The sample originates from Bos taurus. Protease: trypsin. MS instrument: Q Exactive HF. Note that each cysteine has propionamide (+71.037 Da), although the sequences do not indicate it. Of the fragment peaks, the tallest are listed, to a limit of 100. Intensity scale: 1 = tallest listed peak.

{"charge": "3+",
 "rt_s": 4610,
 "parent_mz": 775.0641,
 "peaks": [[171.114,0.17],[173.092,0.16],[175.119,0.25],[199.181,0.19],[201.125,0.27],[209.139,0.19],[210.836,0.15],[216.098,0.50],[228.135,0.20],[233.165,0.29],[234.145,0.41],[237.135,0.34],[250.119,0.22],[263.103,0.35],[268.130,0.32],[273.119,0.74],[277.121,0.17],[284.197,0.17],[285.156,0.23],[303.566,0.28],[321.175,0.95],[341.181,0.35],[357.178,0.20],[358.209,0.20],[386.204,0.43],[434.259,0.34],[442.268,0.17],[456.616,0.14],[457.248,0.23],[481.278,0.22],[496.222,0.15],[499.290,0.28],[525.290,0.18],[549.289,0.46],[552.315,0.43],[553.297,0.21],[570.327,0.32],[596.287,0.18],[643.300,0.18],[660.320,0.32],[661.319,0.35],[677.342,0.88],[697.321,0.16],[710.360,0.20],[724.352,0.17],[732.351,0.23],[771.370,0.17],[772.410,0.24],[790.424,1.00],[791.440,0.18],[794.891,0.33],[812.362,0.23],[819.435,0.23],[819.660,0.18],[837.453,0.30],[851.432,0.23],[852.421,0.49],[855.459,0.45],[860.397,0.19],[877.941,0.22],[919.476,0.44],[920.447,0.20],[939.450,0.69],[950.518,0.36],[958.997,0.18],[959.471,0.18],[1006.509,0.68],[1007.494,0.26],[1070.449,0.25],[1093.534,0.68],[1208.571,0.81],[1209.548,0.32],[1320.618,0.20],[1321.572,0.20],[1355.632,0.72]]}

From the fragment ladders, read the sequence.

Precursor neutral mass is 2322.170 Da (m/z 775.0641, charge state 3+).

y ions, from the C-terminus, starting at water plus a proton (19.018):
y2 234.145: +215.127 = a gap that could be K + S
y3 321.175: +87.030 = S
y4 434.259: +113.084 = L/I
y5 549.289: +115.030 = D
y6 677.342: +128.053 = Q
y7 790.424: +113.082 = L/I
y8 919.476: +129.052 = E
y9 1006.509: +87.033 = S
y10 1093.534: +87.025 = S
y11 1208.571: +115.037 = D
y12 1355.632: +147.061 = F
End of the y ladder to MH+: 967.55 = a stretch of undetermined residues

From the N-terminus, the b series, with one proton (1.007) as its origin:
b2 216.098: +215.091 = a gap that could be N + T, or Q + S
b3 273.119: +57.021 = G
b4 386.204: +113.085 = L/I
b5 499.290: +113.086 = L/I
b6 570.327: +71.037 = A
b(n) 855.459: +285.132 = a gap that could be E + R, or V + W

Between the cleavages of b 855.459 and y 1355.632, by the precursor mass: 113.09 = L/I

These steps get as far as [215.091]GLLA[285.132]LFDSSELQDLS[215.127], leaving the gaps open. Mass does not tell L from I, so L stands for either.

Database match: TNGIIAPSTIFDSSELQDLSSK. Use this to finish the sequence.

TN accounts for the 215.091 gap (calc. 215.091).
PST accounts for the 285.132 gap (calc. 285.132).
SK accounts for the 215.127 gap (calc. 215.127).
The peptide's calculated mass is 2322.159 Da.

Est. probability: 99%
Ion assignments: 234.145 is y(2), 321.175 is y(3), 434.259 is y(4), 549.289 is y(5), 677.342 is y(6), 790.424 is y(7), 919.476 is y(8), 1006.509 is y(9), 1093.534 is y(10), 1208.571 is y(11), 1355.632 is y(12), 216.098 is b(2), 273.119 is b(3), 386.204 is b(4), 499.290 is b(5), 570.327 is b(6), 855.459 is b(9), 660.320 is y(6)-NH3, 772.410 is y(7)-H2O, 481.278 is b(5)-H2O, 552.315 is b(6)-H2O, 553.297 is b(6)-NH3, 837.453 is b(9)-H2O, 950.518 is b(10)-H2O, 358.209 is a(4), 171.114 is internal GI, 201.125 is internal LS, 263.103 is internal FD, 284.197 is internal GII, 285.156 is internal NGI, 357.178 is internal LQD, 661.319 is internal PSTIFD